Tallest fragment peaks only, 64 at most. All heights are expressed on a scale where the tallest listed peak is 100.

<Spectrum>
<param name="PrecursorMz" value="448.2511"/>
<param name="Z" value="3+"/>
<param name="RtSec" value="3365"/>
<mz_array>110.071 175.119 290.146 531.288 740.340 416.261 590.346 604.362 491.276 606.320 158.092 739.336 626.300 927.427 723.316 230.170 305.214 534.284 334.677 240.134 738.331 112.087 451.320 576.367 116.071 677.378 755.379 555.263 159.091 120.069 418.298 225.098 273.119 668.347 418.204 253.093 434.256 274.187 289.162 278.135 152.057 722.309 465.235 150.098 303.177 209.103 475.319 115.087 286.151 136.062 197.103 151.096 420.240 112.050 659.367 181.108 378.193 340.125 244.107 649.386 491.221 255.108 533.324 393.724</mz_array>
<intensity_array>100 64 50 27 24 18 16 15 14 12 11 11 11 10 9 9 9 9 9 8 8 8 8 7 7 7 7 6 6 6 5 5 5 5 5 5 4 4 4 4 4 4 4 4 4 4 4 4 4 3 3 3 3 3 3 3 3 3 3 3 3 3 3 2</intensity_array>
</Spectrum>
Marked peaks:
- y1+, 175.119
- y2+, 289.162
- y3+, 418.204
- y4+, 555.263
- y4++, 278.135
- y5+, 626.300
- b1+, 434.256
- b2+, 491.276
- b3+, 604.362
- y1-NH3+, 158.092
- a3+, 576.367
- imm(H), 110.071
- imm(R-NH3), 112.087
- whole tag, 305.214
Proposed sequence: [+304.2071]-EGLIAHENR
Reliability: 99%
Not ruled out: none
Modified residues: a TMTpro tag on the N-terminus
Molecular formula: C51[13C]7H96N16[15N]2O18
Precursor error: -0.8 ppm
Intensity explained: 42%
Backbone bonds with an ion: 8 of 8
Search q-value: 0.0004
Taxon: Homo sapiens
Precursor neutral mass: 1341.731 Da
Probably mixed in: [+304.2071]-LGDSHDLQR, charge 3, m/z 448.91; its peaks: y2+ 303.177, y3+ 416.261, b2+ 475.319, y4+ 531.288, b3+ 590.346, y5+ 668.347, b4+ 677.378, y6+ 755.379, y8+ 927.427

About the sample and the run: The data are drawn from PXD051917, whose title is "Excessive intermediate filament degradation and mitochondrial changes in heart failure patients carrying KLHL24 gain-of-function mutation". Sample from Homo sapiens. The proteins were cleaved with trypsin. Setup: Orbitrap Exploris 480, HCD.